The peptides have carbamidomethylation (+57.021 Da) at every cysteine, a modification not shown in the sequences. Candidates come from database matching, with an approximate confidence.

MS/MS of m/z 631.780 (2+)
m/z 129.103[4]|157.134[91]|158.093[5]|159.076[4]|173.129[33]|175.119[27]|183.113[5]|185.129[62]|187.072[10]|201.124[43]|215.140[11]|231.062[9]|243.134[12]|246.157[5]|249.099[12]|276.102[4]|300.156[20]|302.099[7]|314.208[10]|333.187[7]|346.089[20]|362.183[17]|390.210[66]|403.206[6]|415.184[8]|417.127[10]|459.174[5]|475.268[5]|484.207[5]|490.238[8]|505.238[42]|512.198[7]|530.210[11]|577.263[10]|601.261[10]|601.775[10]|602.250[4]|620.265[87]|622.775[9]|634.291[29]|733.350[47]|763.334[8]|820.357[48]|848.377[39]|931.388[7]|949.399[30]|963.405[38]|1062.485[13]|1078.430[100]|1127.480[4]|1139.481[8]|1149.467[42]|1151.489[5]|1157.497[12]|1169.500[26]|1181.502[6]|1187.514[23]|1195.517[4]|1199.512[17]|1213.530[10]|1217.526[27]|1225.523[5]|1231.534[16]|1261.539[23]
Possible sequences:
  LADDDLDDGSAR 99%
Modifications: none | Intensity explained: 60% | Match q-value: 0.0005 | Protein: CDC48 protein (SMACR_00109, A0A8S8ZNS3) | Species: Sordaria macrospora | Neutral mass: 1261.545 Da | Cleavage: one end was not made by the enzyme | Stretches of unproven order: none
Peak labels: y1 = 175.119; y2 = 246.157; y3 = 333.187; y4 = 390.210; y5 = 505.238; y6 = 620.265; y7 = 733.350; y8 = 848.377; y9 = 963.405; y10 = 1078.430; y11 = 1149.467; b2 = 185.129; b3 = 300.156; b4 = 415.184; b5 = 530.210; y1-NH3 = 158.093; y6-H2O = 602.250; b5-H2O = 512.198; a2 = 157.134; precursor-H2O(2+) = 622.775; internal SA = 159.076; internal AD = 187.072; internal DD = 231.062; internal ADD = 302.099; internal DDD = 346.089; internal ADDD = 417.127; internal DDDL = 459.174

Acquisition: The sample analysed here came from Sordaria macrospora. Conditions of this sample: material: mycelium; medium: Sordaria Westergaard's medium with 50 nM biotin and 40 mg/L arginine; time: 4 days growth; treatment: biotin boost 10 µM, 30 min; extract: biotin affinity purification (Strep-Tactin). The proteins underwent trypsin digestion. What were the spectra measured on? Q Exactive HF. Fragment peaks have been charge-reduced to 1+ wherever their charge could be determined.